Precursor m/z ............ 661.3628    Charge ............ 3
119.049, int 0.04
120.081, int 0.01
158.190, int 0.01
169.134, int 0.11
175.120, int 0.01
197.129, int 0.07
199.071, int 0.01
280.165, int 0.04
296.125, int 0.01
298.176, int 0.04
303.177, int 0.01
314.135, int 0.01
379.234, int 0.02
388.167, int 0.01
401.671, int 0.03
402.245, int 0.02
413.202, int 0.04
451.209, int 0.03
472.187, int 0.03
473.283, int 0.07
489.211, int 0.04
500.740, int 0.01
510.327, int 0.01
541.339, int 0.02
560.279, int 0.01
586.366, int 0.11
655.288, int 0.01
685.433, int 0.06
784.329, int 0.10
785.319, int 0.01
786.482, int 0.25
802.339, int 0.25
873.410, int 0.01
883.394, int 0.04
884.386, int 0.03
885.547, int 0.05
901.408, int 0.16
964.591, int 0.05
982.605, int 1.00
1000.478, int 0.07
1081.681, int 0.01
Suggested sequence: QC[Carbamidomethyl]VTPSEVVPVTVLAVQR
Probability: 0.99
PTMs: carbamidomethylation on C2
Formula: C86H148N24O27S
Calculated monoisotopic mass: 1981.0666 Da
Bonds covered: 13 of 17
From protein: RPA-related protein RADX (RADX, Q6NSI4)
Protein's organism: Homo sapiens
Order taken from the database: Q1-V3, P5-E7
Fragment annotation:
175.120	y1
303.177	y2
402.245	y3
473.283	y4
586.366	y5
685.433	y6
786.482	y7
885.547	y8
982.605	y9
1081.681	y10
541.339	y10++
388.167	b3
489.211	b4
802.339	b7
901.408	b8
1000.478	b9
964.591	y9-H2O
472.187	b4-NH3
655.288	b6-H2O
784.329	b7-H2O
785.319	b7-NH3
883.394	b8-H2O
884.386	b8-NH3
873.410	a8
169.134	VP-CO internal
197.129	VP internal
280.165	VTP-H2O internal
296.125	PSE-H2O internal
298.176	VTP internal
314.135	PSE internal
413.202	PSEV internal
510.327	PVTVL internal

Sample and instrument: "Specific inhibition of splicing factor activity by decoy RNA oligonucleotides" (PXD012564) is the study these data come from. Species sampled: Homo sapiens. Sample conditions: strain: HEK293; material: nuclear extract; extract: biotinylated RNA oligonucleotide pull-down. Digestion enzyme: trypsin. Instrument: Q Exactive. Fragment peaks have been charge-reduced to 1+ wherever their charge could be determined.